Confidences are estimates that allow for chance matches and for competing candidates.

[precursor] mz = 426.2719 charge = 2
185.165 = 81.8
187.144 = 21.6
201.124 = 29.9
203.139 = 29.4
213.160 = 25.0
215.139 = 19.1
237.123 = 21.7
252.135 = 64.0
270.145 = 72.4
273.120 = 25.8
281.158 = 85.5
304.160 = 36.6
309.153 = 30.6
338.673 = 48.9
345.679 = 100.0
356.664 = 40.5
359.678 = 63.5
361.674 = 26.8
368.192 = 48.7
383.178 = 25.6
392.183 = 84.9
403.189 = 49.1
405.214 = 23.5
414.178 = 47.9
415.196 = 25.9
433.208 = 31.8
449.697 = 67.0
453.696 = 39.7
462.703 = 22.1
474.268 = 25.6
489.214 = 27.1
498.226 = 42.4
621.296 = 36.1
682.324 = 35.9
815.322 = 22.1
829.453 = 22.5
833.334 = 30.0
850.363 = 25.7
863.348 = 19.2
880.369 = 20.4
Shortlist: {"IHDLIIK": "tentative, 60%", "other": "tentative, 40%"}
Assignments: no ion series assigned

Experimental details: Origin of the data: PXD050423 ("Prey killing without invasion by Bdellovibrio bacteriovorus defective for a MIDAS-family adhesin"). Sample conditions: organism: Escherichia coli prey with Bdellovibrio bacteriovorus predator; strain: B. bacteriovorus HD100 Δbd0875 on E. coli S17-1; material: empty bdelloplasts enriched by Percoll gradient; genotype: predator deletion of bd0875 (MIDAS adhesin). Cleaved with trypsin. Instrument: Q Exactive; fragmentation: HCD.